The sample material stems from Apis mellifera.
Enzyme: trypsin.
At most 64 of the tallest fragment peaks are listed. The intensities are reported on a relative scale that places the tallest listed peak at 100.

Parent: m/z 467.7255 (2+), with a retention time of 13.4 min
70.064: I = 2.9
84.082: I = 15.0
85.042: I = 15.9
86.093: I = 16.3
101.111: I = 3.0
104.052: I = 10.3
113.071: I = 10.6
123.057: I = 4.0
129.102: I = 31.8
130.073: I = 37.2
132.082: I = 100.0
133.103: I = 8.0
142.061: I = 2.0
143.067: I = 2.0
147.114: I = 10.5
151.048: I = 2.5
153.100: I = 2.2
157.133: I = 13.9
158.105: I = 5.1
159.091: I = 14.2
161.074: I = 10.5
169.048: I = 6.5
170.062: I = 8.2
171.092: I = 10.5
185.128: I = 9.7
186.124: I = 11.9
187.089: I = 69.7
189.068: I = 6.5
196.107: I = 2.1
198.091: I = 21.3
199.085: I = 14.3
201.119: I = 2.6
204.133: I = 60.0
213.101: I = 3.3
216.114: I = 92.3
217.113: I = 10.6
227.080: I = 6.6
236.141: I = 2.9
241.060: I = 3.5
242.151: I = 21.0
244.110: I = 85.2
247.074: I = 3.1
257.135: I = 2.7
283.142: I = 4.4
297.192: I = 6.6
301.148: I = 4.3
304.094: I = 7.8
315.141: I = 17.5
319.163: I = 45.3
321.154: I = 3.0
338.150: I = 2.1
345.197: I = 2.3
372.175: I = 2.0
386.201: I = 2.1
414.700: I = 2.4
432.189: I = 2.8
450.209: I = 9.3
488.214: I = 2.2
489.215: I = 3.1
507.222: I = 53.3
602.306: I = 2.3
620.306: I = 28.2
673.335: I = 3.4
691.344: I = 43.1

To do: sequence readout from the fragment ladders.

For precursor m/z 467.7255 and charge 2+: neutral mass 933.436 Da.

For the y series, read from the C-terminus and start from water plus a proton (19.018):
y1 147.114: +128.096 = K
y2 204.133: +57.019 = G
y3 319.163: +115.030 = D
y4 450.209: +131.046 = M
y5 507.222: +57.013 = G
y6 620.306: +113.084 = L/I
y7 691.344: +71.038 = A
Between the last y ion and the whole peptide (MH+): 243.10 = a gap, perhaps D + Q, or E + N, or G + W

The b-ion series, read from the N-terminus, with a start of 1.007 (one proton):
b2 244.110: +243.103 = a gap, perhaps D + K, or D + Q, or E + N, or G + W
b3 315.141: +71.031 = A

The steps fix <gap 243.103>ALGMDGK, where a mass stands for residues that they leave open. L stands for leucine or isoleucine, which have the same mass.

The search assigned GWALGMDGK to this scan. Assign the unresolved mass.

GW accounts for the 243.103 gap (calc. 243.101).
The whole peptide comes to 933.438 Da, against 933.436 measured.

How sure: confident
Assigned peaks: 84.08 is imm(K-NH3), 104.05 is imm(M), 129.10 is y1-H2O, 147.11 is y1, 157.13 is internal AL-CO, 159.09 is imm(W), 161.07 is internal GM-CO, 185.13 is internal AL, 186.12 is y2-H2O, 189.07 is internal GM, 204.13 is y2, 216.11 is a2, 217.11 is a2 isotope, 242.15 is internal ALG, 244.11 is b2, 247.07 is internal MD, 301.15 is y3-H2O, 304.09 is internal GMD, 315.14 is b3, 319.16 is y3, 432.19 is y4-H2O, 450.21 is y4, 489.22 is y5-H2O, 507.22 is y5, 602.31 is y6-H2O, 620.31 is y6, 673.34 is y7-H2O, 691.34 is y7